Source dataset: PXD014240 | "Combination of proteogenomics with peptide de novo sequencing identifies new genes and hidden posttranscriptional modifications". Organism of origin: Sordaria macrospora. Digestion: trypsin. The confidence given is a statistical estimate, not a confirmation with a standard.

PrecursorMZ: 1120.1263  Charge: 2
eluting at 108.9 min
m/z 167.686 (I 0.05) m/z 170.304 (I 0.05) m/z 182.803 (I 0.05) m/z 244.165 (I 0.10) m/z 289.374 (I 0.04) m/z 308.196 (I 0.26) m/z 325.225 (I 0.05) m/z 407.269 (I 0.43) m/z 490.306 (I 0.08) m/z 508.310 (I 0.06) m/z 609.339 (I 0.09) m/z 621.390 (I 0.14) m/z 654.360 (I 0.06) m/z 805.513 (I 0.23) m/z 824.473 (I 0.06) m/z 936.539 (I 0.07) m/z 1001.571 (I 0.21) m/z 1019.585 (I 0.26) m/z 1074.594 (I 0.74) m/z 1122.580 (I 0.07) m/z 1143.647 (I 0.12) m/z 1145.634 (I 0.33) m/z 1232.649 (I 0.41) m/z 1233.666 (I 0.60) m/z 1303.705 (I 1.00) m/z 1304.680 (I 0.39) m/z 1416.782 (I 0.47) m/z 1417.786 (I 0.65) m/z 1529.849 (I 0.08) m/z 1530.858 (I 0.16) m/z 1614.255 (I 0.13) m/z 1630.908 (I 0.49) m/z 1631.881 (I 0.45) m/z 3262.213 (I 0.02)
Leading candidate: MAPPLVTLIASAPEVQYVALR (0.90)
PTMs: none
Error: -2.9 ppm
Bonds covered: 7 of 20
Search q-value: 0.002
Taxon: Sordaria macrospora
Precursor neutral mass: 2238.238 Da
Residues whose order the peaks leave open: M1-V6, P13-R21
Fragment assignments: int. PPL = 308.196, int. PPLVT = 508.310, b(6) = 609.339, y(9) = 1074.594, y(10) = 1145.634, y(11) = 1232.649, y(12) = 1303.705, y(13) = 1416.782, y(13) M+1 = 1417.786, y(14) = 1529.849, y(15) = 1630.908